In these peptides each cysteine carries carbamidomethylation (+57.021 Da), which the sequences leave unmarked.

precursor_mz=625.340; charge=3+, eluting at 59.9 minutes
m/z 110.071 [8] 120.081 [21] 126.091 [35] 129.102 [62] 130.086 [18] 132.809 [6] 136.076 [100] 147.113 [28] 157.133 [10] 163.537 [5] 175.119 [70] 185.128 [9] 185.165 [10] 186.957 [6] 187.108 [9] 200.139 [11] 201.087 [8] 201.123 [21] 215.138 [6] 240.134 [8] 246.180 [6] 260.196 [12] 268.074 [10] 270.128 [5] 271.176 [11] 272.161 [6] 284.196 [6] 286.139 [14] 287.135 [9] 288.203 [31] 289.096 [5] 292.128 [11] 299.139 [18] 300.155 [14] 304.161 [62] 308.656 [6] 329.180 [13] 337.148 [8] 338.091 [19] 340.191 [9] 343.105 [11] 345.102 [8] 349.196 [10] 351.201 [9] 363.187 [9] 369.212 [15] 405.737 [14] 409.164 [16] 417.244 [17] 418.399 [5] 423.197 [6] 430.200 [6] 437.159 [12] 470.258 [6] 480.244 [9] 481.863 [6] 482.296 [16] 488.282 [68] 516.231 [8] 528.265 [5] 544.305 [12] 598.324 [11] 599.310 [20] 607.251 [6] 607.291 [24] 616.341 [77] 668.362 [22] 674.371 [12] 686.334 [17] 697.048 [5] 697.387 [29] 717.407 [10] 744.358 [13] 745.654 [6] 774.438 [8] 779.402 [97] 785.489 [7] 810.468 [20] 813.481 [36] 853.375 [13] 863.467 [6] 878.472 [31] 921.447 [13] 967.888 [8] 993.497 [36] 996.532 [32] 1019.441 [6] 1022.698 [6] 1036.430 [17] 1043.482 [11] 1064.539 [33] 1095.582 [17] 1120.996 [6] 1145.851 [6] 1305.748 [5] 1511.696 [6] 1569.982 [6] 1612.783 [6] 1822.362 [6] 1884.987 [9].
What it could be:
  AKEPTK(+42.01)LADVYQAELR (strong)
Molecular formula: C83H136N22O27 | Calculated mass: 1872.9945 Da | Cleavages seen: 13 of 15 | From protein: Glial fibrillary acidic protein (GFAP, P14136) | Position in protein: 106-121
Peaks accounted for: 175.119 is y1; 288.203 is y2; 417.244 is y3; 488.282 is y4; 616.341 is y5; 779.402 is y6; 878.472 is y7; 993.497 is y8; 1064.539 is y9; 674.371 is y11++; 200.139 is b2; 329.180 is b3; 697.387 is b6; 349.196 is b6++; 810.468 is b7; 405.737 is b7++; 996.532 is b9; 271.176 is y2-NH3; 598.324 is y5-H2O; 599.310 is y5-NH3; 340.191 is b6-H2O++; 157.133 is internal LA-CO; 185.128 is internal LA; 201.087 is internal AE; 272.161 is internal TK(+42.01); 284.196 is internal K(+42.01)L; 286.139 is internal ADV; 292.128 is internal YQ; 300.155 is internal LAD; 351.201 is internal PTK(+42.01)-H2O; 369.212 is internal PTK(+42.01); 470.258 is internal K(+42.01)LAD; 482.296 is internal PTK(+42.01)L; 668.362 is internal PTK(+42.01)LAD; 126.091 is K(ac)-NH3 immonium; 136.076 is Y immonium

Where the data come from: Sample: Homo sapiens. Recorded for this sample: clinical group: histologically normal; time: adult; material: spinal cord; extract: basic reversed-phase peptide fractionation; method: basic reversed-phase fractionation, LTQ Orbitrap Elite; fraction: 04. For digestion, trypsin was used. The fragments were produced by HCD.